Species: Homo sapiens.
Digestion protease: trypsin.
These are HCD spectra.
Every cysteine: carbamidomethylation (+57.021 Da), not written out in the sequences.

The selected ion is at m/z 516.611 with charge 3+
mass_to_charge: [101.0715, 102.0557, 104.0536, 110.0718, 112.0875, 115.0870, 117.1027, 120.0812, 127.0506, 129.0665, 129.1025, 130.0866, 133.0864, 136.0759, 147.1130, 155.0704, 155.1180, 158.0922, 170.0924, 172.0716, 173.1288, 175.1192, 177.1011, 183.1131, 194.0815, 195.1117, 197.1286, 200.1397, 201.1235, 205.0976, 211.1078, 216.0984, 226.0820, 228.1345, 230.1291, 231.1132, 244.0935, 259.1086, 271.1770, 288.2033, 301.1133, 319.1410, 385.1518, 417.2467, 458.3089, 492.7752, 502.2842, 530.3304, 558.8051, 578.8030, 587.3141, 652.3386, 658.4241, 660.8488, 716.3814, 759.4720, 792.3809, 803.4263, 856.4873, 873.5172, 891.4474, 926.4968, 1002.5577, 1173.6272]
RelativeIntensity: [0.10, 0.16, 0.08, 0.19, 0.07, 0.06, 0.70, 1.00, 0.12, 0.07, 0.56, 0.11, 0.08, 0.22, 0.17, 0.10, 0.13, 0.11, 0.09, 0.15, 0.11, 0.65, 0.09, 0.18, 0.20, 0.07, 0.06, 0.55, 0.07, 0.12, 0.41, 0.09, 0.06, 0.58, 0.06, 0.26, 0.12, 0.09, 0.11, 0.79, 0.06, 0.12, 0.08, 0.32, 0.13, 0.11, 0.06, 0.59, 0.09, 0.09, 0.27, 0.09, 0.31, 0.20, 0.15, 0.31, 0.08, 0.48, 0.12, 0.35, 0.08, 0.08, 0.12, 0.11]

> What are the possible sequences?
VQFGNENTKLELR (0.99)

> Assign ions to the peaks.
imm. Q 101.0715; imm. E 102.0557; imm. R-NH3 112.0875; imm. F 120.0812; y(1)-NH3 158.0922; GN internal 172.0716; y(1) 175.1192; FG-CO internal 177.1011; a(2) 200.1397; FG internal 205.0976; b(2)-NH3 211.1078; NT internal 216.0984; NE-H2O internal 226.0820; b(2) 228.1345; NE internal 244.0935; y(2)-NH3 271.1770; y(2) 288.2033; GNE internal 301.1133; FGN internal 319.1410; y(3) 417.2467; y(8)-H2O(2+) 492.7752; y(4) 530.3304; y(9)(2+) 558.8051; y(10)-NH3(2+) 578.8030; y(10)(2+) 587.3141; y(11)-NH3(2+) 652.3386; y(5) 658.4241; y(11)(2+) 660.8488; y(6) 759.4720; y(7)-NH3 856.4873; y(7) 873.5172; y(8) 1002.5577; y(10) 1173.6272